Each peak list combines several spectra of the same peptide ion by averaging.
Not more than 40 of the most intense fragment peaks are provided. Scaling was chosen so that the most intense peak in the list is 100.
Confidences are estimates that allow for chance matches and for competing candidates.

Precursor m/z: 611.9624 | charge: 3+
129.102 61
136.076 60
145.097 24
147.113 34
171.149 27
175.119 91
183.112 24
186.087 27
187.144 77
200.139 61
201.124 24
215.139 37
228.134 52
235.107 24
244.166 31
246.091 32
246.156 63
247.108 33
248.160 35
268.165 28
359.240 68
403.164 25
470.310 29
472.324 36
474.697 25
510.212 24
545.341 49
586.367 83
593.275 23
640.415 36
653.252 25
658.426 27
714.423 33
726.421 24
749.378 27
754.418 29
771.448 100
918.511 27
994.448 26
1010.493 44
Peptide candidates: {"TAQDNGDVDFGQNLIAR": 0.99}
Modifications: none
Molecular formula: C76H120N24O29
Calculated monoisotopic mass: 1832.8653 Da
Share of listed intensity explained: 34%
Source protein: Uncharacterized protein YcbX (ycbX, P75863)
Protein's organism: Escherichia coli
Order not fixed by the main ion series: T1-D9
Fragment assignments:
* 175.12 = y1 +R
* 246.16 = y2 +A
* 359.24 = y3 +I
* 472.32 = y4 +L
* 586.37 = y5 +N
* 714.42 = y6 +Q
* 771.45 = y7 +G
* 918.51 = y8 +F
* 754.42 = y7-NH3
* 145.10 = a2

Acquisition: The material is from Escherichia coli. Ions fragmented via HCD.